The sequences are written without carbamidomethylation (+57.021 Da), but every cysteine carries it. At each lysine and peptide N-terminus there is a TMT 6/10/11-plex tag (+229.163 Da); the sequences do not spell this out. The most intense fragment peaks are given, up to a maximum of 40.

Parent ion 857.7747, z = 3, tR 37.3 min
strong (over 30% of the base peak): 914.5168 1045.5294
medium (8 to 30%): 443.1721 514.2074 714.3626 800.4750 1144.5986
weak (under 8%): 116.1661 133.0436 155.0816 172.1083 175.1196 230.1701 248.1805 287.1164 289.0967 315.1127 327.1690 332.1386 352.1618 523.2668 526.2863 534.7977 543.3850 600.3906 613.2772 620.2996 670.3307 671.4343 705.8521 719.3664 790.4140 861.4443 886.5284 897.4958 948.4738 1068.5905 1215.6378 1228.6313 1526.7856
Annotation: imm C(cam) (133.0436), int. PG (155.0816), y1 (175.1196), intact tag (230.1701), int. CQ (289.0967), int. PGC (315.1127), int. PSAA (327.1690), int. PGCQ (443.1721), int. PGCQA (514.2074), y11^2 (523.2668), b4 (600.3906), int. PGCQAV (613.2772), y6 (620.2996), b5 (671.4343), y7 (719.3664), y8 (790.4140), b6 (800.4750), y9 (861.4443), b7-17 (897.4958), b7 (914.5168), y10 (948.4738), y11 (1045.5294), b9 (1068.5905), y12 (1144.5986), y13 (1215.6378), b10 (1228.6313), b13 (1526.7856)
First choice: LTVGAENPGCQAVPSAAVTASGER (confident)
Mods: only the fixed ones
Calculated monoisotopic mass: 2570.2962 Da
Matched intensity: 81%
From protein: Multiple PDZ domain protein (Mpdz, O55164)
Position in protein: 1545-1568
Organism: Rattus norvegicus

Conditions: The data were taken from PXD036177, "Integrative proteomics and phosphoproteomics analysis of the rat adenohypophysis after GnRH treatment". Organism: Rattus norvegicus. Proteolytic enzyme: trypsin. Mass spectrometer: Q Exactive HF. Fragmentation method: HCD.